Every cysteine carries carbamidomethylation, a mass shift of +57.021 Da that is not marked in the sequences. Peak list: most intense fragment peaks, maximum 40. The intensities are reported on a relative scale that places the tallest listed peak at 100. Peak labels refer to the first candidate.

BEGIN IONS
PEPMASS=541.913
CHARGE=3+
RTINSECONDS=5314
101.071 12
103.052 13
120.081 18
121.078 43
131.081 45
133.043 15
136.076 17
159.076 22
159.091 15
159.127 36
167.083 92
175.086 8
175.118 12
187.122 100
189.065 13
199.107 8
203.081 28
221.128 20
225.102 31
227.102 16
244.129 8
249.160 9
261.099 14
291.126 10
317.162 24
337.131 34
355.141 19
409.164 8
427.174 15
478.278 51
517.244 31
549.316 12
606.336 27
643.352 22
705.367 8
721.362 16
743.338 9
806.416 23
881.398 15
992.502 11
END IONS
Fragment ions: 175.12 y1 | 478.28 y4 | 549.32 y5 | 606.34 y6 | 721.36 y7 | 881.40 y8 | 244.13 b2 | 517.24 b4 | 743.34 b6 | 227.10 b2-NH3 | 120.08 imm F | 133.04 imm C(cam)
Leading candidate: KDLCPECDGAGFVR
Confidence in the match: 0.99
Backbone bonds with an ion: 8 of 13
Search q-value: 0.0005
From protein: CR-type domain-containing protein (LOC112290664, A0A2K1JL20)
Residues: 85-98
Neutral mass: 1622.717 Da

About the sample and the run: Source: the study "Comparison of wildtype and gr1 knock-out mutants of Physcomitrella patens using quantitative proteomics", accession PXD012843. The material is from Physcomitrium patens. Experimental condition: material: protonema; treatment: low light; mixed genotypes: wild type background (plastid roGFP2 sensor line) and gr1 knockout. The sample was digested using trypsin. Peptides were fragmented with HCD and the spectra were recorded on Q Exactive.